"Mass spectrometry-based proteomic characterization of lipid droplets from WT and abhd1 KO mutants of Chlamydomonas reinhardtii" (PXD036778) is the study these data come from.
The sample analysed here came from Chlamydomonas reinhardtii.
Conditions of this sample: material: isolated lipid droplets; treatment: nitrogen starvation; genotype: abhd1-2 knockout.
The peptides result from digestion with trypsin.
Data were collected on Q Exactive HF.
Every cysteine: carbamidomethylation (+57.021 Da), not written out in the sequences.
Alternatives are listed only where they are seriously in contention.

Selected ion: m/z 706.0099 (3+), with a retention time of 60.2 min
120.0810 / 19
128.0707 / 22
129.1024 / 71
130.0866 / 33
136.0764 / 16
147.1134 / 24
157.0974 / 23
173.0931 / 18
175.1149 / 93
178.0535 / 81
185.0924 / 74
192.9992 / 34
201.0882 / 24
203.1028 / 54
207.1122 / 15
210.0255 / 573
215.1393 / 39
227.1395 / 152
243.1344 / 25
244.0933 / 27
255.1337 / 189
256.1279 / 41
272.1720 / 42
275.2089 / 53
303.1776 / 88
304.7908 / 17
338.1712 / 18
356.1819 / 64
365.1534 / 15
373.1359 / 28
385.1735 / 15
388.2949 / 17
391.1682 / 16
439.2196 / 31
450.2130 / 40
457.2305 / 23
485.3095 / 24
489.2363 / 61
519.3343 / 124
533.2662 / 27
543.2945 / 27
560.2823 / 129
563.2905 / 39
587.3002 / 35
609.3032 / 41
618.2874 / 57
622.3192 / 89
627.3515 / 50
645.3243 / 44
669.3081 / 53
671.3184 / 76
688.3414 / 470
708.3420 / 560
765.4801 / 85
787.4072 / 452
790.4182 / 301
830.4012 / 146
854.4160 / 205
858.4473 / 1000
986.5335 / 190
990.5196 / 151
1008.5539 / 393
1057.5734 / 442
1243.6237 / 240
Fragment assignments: 303.1776 is y3+, 489.2363 is y5+, 560.2823 is y6+, 688.3414 is y7+, 787.4072 is y8+, 858.4473 is y9+, 986.5335 is y10+, 1057.5734 is y11+, 1243.6237 is y13+, 622.3192 is y13++, 830.4012 is y17++, 255.1337 is b2+, 356.1819 is b3+, 457.2305 is b4+, 671.3184 is y7-NH3+, 338.1712 is b3-H2O+, 439.2196 is b4-H2O+, 669.3081 is b6-H2O+, 227.1395 is a2+, 173.0931 is internal EA-CO, 185.0924 is internal TT-H2O, 201.0882 is internal EA, 203.1028 is internal TT, 244.0933 is internal DAG, 373.1359 is internal ADAD
Sequence: [Delta:H(2)C(2)]-VETTTEADADAKAVQAADAGR 85%
Modifications: an acetaldehyde adduct on the N-terminus; Theoretical neutral mass: 2115.0080 Da; Bond coverage: 12 of 20; Protein: Uncharacterized protein (CHLRE_06g278102v5, A0A2K3DNW4); Protein positions: 143-163; Observed mass: 2115.008 Da; Stretches of unproven order: V1-E2, T5-D8, A9-D10, A17-D18, A19-R21